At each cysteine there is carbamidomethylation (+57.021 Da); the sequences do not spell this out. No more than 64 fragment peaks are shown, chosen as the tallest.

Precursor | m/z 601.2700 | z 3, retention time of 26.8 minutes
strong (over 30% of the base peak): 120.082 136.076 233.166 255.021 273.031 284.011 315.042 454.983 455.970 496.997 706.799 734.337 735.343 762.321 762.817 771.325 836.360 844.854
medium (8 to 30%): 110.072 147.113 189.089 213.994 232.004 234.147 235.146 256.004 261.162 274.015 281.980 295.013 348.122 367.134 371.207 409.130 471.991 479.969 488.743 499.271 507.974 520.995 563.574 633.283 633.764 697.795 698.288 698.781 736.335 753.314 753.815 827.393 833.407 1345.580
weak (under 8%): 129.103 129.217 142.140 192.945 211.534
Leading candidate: IFEEQ(+0.98)CHTQEQHSK
Est. probability: 60%
Runners-up: IFEEQCHTQ(+0.98)EQHSK (confidence 25%); IFEEQCHTQEQ(+0.98)HSK (confidence 15%)
Same sequence; the site is what is uncertain.
From protein: Phosphatidylinositol 3-kinase regulatory subunit gamma (PIK3R3, Q92569) | Taxon: Homo sapiens | Measured neutral mass: 1800.788 Da
Labelled peaks (best match): a2 at 233.166, y13²⁺ at 844.854, y12²⁺ at 771.325, y12-NH3²⁺ at 762.817, immonium F at 120.082, y12-H2O²⁺ at 762.321, y11²⁺ at 706.799, y2 at 234.147, y11-H2O²⁺ at 697.795, y10-NH3²⁺ at 633.764, y11-NH3²⁺ at 698.288, b2 at 261.162, y3 at 371.207, immonium H at 110.072, y10-H2O²⁺ at 633.283, y13³⁺ at 563.574, y1 at 147.113, y4 at 499.271, y8-H2O²⁺ at 488.743, y1-H2O at 129.103

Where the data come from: Species: Homo sapiens. The digestion used trypsin. Fragmented by HCD.